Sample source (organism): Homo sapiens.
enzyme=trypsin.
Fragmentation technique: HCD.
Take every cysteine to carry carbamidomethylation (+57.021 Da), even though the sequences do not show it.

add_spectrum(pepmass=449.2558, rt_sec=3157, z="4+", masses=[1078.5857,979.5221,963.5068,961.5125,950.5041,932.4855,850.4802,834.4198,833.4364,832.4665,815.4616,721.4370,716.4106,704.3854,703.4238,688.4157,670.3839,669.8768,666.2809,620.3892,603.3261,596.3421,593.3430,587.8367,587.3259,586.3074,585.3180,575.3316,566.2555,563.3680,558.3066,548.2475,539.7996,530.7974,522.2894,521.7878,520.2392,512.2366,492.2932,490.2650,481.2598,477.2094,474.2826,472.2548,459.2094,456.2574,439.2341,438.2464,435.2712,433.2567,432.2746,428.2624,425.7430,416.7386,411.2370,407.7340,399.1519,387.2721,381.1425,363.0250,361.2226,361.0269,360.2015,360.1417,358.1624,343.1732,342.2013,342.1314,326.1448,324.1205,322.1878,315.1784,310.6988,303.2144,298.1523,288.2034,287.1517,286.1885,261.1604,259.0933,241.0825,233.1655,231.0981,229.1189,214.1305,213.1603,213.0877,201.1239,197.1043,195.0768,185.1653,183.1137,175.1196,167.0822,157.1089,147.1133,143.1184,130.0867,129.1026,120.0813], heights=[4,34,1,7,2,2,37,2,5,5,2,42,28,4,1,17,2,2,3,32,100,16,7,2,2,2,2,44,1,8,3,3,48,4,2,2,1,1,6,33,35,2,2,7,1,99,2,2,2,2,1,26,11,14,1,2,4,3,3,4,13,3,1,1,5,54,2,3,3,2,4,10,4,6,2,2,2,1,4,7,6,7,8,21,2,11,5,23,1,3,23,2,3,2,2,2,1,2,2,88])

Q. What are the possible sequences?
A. RGELFLVEETGLFRK
Certainty: 0.99

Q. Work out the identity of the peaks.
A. 120.0813 Imm-F; 129.1026 y1-18; 130.0867 y1-17; 147.1133 y1; 185.1653 internal-LV-28; 197.1043 b2-17; 201.1239 internal-VE-28; 213.0877 internal-ET-18; 213.1603 internal-LV; 214.1305 b2; 229.1189 internal-VE; 231.0981 internal-ET; 233.1655 internal-LF-28; 241.0825 internal-EE-18; 259.0933 internal-EE; 261.1604 internal-LF; 286.1885 y2-17; 303.2144 y2; 310.6988 y5^2; 315.1784 a3; 326.1448 b3-17; 342.1314 internal-EET-18; 342.2013 internal-LVE; 343.1732 b3; 358.1624 internal-VEE; 360.1417 internal-EET; 360.2015 y9^3; 361.2226 y6^2; 416.7386 y7-18^2; 425.7430 y7^2; 428.2624 a4; 432.2746 y3-18; 433.2567 y3-17; 438.2464 b4-18; 439.2341 b4-17; 456.2574 b4; 459.2094 internal-VEET; 474.2826 internal-GLFR; 481.2598 y8-18^2; 490.2650 y8^2; 530.7974 y9-18^2; 539.7996 y9^2; 563.3680 y4; 575.3316 a5; 585.3180 b5-18; 596.3421 y10^2; 603.3261 b5; 620.3892 y5; 669.8768 y11^2; 670.3839 y11^2 M+1; 688.4157 a6; 703.4238 y6-18; 716.4106 b6; 721.4370 y6; 832.4665 y7-18; 850.4802 y7; 961.5125 y8-18; 979.5221 y8; 1078.5857 y9

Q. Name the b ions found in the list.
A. b2, b3, b4, b5 and b6.

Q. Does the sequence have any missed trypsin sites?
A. The count is 2, after R1 and R14.